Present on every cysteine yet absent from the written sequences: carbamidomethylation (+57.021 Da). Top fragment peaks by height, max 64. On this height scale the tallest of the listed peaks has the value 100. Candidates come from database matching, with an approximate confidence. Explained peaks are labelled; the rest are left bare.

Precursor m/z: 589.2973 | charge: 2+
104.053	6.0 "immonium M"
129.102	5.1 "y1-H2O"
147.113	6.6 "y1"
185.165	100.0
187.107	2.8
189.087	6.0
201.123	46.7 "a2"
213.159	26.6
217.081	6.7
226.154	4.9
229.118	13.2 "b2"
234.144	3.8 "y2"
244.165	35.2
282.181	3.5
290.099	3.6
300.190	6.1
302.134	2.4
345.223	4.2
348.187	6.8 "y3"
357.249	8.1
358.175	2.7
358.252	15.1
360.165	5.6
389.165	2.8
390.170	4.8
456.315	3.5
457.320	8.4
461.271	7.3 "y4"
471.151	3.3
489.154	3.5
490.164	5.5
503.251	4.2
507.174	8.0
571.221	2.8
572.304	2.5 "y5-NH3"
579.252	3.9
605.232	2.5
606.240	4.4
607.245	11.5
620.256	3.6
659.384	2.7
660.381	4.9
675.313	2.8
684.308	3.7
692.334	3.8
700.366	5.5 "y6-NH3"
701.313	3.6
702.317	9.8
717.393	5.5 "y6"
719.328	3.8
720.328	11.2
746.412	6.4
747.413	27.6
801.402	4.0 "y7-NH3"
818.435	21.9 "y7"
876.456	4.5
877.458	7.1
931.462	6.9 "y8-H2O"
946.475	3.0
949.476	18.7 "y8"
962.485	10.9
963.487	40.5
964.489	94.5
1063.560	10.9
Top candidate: DIMTQQLNSK
ID confidence: very strong
Other possibilities: none in contention
Mods: none; Precursor error: -0.7 ppm; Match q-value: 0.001; Order not fixed by the main ion series: D1-I2

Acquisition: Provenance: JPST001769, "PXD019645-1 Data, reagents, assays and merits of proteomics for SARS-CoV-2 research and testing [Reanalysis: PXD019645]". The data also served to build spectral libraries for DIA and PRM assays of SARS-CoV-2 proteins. Cleaved with trypsin. Mass spectrometer: Orbitrap Fusion Lumos.